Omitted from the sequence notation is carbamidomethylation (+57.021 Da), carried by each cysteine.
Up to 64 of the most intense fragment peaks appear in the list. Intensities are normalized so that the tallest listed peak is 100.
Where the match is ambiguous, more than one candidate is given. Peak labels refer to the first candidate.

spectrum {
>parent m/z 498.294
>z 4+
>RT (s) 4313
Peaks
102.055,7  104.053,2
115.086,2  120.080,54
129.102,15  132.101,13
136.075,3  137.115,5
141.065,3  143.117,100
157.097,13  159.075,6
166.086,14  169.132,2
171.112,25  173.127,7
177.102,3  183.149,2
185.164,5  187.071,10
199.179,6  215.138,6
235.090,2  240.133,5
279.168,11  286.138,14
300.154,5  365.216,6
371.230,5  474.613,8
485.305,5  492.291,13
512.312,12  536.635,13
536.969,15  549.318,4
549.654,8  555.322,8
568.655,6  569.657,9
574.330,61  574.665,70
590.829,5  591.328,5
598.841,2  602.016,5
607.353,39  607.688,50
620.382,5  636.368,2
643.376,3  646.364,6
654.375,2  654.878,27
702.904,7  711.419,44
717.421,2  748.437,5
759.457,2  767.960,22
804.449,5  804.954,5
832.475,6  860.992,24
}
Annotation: 132.101: y1; 492.291: y4; 620.382: y5; 748.437: y6; 590.829: y9++; 654.878: y10++; 711.419: y11++; 474.613: y11+++; 767.960: y12++; 512.312: y12+++; 832.475: y13++; 555.322: y13+++; 860.992: y14++; 574.330: y14+++; 607.353: y15+++; 171.112: b2; 646.364: y10-NH3++; 702.904: y11-NH3++; 143.117: a2; 129.102: VG-CO internal; 157.097: VG internal; 159.075: GE-CO internal; 187.071: GE internal; 286.138: VGE internal; 300.154: GEI internal; 102.055: E immonium; 120.080: F immonium; 574.665: y14+++ isotope; 591.328: y9++ isotope; 607.688: y15+++ isotope
Ranked matches:
#1 GLVGEIIKRFEQKGFRL (secure)
Modifications: none
Theoretical neutral mass: 1989.1524 Da
Cleavages seen: 11 of 16
Residues the ladder does not order: G1-L2, R9-E11, G14-R16

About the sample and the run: The sample derives from Homo sapiens. Sample details: material: cell lysate; method: SILAC, Q Exactive; silac pair: MCF-10A vs MCF-7. MS2 fragmentation method: HCD.